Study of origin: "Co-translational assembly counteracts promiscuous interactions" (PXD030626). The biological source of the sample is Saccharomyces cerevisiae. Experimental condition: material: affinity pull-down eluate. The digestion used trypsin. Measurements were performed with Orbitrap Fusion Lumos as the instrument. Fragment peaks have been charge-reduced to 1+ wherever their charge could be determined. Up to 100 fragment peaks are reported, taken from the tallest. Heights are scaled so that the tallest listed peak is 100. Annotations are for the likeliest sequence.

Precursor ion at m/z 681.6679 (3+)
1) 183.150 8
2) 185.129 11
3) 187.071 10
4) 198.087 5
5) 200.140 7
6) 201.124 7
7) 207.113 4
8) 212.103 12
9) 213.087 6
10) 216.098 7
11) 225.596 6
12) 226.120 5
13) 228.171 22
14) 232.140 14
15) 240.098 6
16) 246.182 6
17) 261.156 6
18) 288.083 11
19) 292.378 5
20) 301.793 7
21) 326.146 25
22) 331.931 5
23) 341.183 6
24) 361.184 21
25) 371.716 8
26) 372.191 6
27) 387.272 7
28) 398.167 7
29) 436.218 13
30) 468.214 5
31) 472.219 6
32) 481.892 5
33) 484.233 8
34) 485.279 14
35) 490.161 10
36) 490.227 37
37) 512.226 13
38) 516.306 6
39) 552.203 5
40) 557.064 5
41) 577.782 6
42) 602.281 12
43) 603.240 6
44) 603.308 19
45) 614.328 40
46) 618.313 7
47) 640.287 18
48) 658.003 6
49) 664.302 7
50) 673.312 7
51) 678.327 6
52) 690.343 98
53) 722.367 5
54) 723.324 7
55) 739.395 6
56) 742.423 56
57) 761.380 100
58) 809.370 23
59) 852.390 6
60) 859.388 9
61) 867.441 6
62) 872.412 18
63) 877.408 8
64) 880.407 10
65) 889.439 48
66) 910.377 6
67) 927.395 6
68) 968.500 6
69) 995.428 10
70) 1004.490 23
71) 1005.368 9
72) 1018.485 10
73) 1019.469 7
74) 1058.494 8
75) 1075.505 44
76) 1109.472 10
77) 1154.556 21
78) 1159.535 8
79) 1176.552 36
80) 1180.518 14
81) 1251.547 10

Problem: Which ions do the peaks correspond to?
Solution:
| m/z | ion |
|---|---|
| 232.14 | y2+ +GR |
| 361.18 | y3+ +E |
| 490.23 | y4+ +E |
| 603.31 | y5+ +L |
| 690.34 | y6+ +S |
| 761.38 | y7+ +A |
| 889.44 | y8+ +Q |
| 1018.49 | y9+ +E |
| 1075.51 | y10+ +G |
| 1176.55 | y11+ +T |
| 228.17 | b2+ +KV |
| 739.40 | b6+ |
| 867.44 | b7+ +Q |
| 968.50 | b8+ +T |
| 1154.56 | b10+ +GE |
| 577.78 | b10++ |
| 472.22 | y4-H2O+ |
| 673.31 | y6-NH3+ |
| 372.19 | y7-H2O++ |
| 872.41 | y8-NH3+ |
| 436.22 | y8-H2O++ |
| 1159.54 | y11-NH3+ |
| 722.37 | b6-NH3+ |
| 187.07 | int(GE) |
| 201.12 | int(SL) |
| 212.10 | int(PN) |
| 326.15 | int(PNN) |
| 512.23 | int(PNNW) |
| 640.29 | int(PNNWQ) |

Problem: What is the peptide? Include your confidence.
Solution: KVPNNWQTGEQASLEEGR 99%

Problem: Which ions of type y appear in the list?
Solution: y2, y3, y4, y5, y6, y7, y8, y9, y10 and y11.

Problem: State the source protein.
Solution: Protein EMP47 (EMP47, P43555), residues 54 to 71.

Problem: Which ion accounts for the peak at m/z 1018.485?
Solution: m/z 1018.485 is identified as y9+, representing the last 9 residues (EQASLEEGR), charge 1+.